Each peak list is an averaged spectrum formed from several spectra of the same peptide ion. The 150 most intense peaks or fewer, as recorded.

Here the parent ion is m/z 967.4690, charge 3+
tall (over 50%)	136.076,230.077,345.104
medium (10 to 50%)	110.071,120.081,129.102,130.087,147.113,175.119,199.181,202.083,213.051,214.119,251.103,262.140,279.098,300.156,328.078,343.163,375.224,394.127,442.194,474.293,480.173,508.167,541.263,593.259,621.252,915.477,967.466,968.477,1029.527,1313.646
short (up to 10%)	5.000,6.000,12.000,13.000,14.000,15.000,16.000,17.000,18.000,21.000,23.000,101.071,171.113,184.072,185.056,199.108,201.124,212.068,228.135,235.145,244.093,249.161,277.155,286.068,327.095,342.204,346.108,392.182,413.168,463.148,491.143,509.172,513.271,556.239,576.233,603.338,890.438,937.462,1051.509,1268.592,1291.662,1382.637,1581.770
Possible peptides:
- NDDYLILDAVNNQVYVNPTNEVIDK, carrying a sodium ion in place of a proton (+21.982 Da) at an undetermined site (confidence 99%)
Species: Escherichia coli
Marked peaks: 147.113 is y1, 262.140 is y2, 375.224 is y3, 474.293 is y4, 603.338 is y5, 915.477 is y8, 1029.527 is y9, 1291.662 is y11, 230.077 is b2, 345.104 is b3, 508.167 is b4, 621.252 is b5, 1268.592 is b11, 1382.637 is b12, 129.102 is y1-H2O, 130.087 is y1-NH3, 212.068 is b2-H2O, 213.051 is b2-NH3, 327.095 is b3-H2O, 328.078 is b3-NH3, 491.143 is b4-NH3, 202.083 is a2, 480.173 is a4, 593.259 is a5, 967.466 is precursor³⁺, 171.113 is int AV, 199.108 is int PT, 214.119 is int VN, 228.135 is int QV, 244.093 is int NE, 249.161 is int YL-CO, 251.103 is int LD[Cation:Na], 277.155 is int YL, 279.098 is int DY, 342.204 is int EVI, 343.163 is int NEV, 392.182 is int DYL, 394.127 is int DDY, 442.194 is int PTNE, 541.263 is int PTNEV, 101.071 is imm. Q, 136.076 is imm. Y, 346.108 is b3+i, 509.172 is b4+i

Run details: The biological material was derived from Escherichia coli. Dissociation method: HCD.